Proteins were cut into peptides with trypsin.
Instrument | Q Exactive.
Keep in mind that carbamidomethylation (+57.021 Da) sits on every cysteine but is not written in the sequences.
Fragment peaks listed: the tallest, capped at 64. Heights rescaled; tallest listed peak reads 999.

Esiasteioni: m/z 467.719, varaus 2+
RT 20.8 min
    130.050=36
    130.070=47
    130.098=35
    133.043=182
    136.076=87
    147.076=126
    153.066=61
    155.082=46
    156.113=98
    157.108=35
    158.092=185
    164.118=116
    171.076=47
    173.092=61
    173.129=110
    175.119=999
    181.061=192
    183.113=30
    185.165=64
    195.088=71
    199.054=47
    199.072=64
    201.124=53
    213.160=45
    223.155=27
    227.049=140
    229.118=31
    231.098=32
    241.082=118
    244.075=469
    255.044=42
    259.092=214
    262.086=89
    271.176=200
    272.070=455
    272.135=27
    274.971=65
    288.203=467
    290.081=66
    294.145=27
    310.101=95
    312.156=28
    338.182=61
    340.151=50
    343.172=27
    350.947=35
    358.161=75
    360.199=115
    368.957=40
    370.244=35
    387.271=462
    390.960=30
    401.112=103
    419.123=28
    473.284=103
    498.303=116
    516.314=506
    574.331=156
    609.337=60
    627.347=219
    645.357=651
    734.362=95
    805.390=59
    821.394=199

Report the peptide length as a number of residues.
7 residues in total.

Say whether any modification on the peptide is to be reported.
No, none to report.

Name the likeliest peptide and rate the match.
ECEEVIR (almost certain)

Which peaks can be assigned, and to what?
175.119: y1 +R | 288.203: y2 +I | 387.271: y3 +V | 516.314: y4 +E | 645.357: y5 +E | 805.390: y6 +C | 290.081: b2 +EC | 419.123: b3 +E | 157.108: y1-H2O | 158.092: y1-NH3 | 271.176: y2-NH3 | 370.244: y3-NH3 | 498.303: y4-H2O | 627.347: y5-H2O | 272.070: b2-H2O | 401.112: b3-H2O | 262.086: a2 | 185.165: int. VI-CO | 213.160: int. VI | 229.118: int. EV | 231.098: int. EE-CO | 241.082: int. EE-H2O | 259.092: int. EE | 340.151: int. EEV-H2O | 358.161: int. EEV | 133.043: imm. C(cam)
Probable second peptide in the scan: ISCTIANR [z=2] - 201.124: b2 | 360.199: y3 | 473.284: y4 | 574.331: y5 | 734.362: y6 | 821.394: y7